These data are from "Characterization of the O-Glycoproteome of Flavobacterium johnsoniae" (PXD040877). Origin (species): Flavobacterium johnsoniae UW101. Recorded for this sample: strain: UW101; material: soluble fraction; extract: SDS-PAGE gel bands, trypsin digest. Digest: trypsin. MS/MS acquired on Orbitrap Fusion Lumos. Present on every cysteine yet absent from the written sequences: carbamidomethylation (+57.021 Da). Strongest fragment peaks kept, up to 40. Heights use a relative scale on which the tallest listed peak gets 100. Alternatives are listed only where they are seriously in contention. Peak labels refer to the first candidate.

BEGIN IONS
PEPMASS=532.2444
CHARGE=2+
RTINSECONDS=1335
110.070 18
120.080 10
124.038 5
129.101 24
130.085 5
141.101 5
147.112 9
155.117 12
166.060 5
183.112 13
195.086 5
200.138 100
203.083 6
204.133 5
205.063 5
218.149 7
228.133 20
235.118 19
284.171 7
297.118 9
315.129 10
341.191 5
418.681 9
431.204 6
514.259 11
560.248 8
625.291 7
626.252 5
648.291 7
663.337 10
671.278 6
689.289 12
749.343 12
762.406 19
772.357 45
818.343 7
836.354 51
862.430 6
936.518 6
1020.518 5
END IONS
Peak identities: {"147.112": "y1", "284.171": "y2", "431.204": "y3", "560.248": "y4", "689.289": "y5", "836.354": "y6", "418.681": "y6^2", "228.133": "b2", "129.101": "y1-18", "130.085": "y1-17", "625.291": "y5-64", "671.278": "y5-18", "772.357": "y6-64", "818.343": "y6-18", "200.138": "a2", "110.070": "H immonium", "120.080": "F immonium"}
Matches:
1. NIFEEM[Oxidation]HK | 0.99
Molecular formula: C46H70N12O15S | Matched intensity: 64% | Backbone bonds with an ion: 6 of 7 | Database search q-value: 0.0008 | Source protein: MnmC-like methyltransferase domain-containing protein (Fjoh_4769, A5FAK4) | Protein positions: 109-116 | Species: Flavobacterium johnsoniae